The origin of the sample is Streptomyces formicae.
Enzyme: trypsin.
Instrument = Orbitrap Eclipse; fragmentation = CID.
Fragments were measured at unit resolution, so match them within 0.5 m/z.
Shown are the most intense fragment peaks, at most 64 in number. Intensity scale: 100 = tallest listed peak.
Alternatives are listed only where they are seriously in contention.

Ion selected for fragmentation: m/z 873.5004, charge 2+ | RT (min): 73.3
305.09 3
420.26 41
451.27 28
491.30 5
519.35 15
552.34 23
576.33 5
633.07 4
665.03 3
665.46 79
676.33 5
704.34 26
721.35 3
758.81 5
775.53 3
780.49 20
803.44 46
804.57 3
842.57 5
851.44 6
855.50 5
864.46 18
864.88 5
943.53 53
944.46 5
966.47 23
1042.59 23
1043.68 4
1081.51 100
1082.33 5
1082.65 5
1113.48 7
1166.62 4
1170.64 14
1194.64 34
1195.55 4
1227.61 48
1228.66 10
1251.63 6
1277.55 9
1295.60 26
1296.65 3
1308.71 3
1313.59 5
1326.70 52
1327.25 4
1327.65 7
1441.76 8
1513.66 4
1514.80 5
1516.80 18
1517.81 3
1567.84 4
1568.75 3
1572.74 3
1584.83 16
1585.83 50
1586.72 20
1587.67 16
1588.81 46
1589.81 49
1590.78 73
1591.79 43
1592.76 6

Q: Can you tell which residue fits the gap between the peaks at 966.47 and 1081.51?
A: The peaks are 115.04 apart, matching aspartate (D) with residue mass 115.03.

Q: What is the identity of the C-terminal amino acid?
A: It is lysine (K).

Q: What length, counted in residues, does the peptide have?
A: Residues: 11.

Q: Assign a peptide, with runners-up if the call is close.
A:
  (+304.21)-DVGGAVYDLTK(+304.21) (confidence 99%)

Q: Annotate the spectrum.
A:
420.26	b1
451.27	y1
491.30	a2
519.35	b2
552.34	y2
576.33	b3
665.46	y3
676.33	a5
704.34	b5
775.53	a6
780.49	y4
803.44	b6
804.57	b6 isotope
864.46	parent-H2O 2+
943.53	y5
944.46	y5 isotope
966.47	b7
1042.59	y6
1043.68	y6 isotope
1081.51	b8
1082.33	b8 isotope
1113.48	y7
1166.62	a9
1170.64	y8
1194.64	b9
1195.55	b9 isotope
1227.61	y9
1228.66	y9 isotope
1277.55	b10-H2O
1295.60	b10
1296.65	b10 isotope
1308.71	y10-H2O
1326.70	y10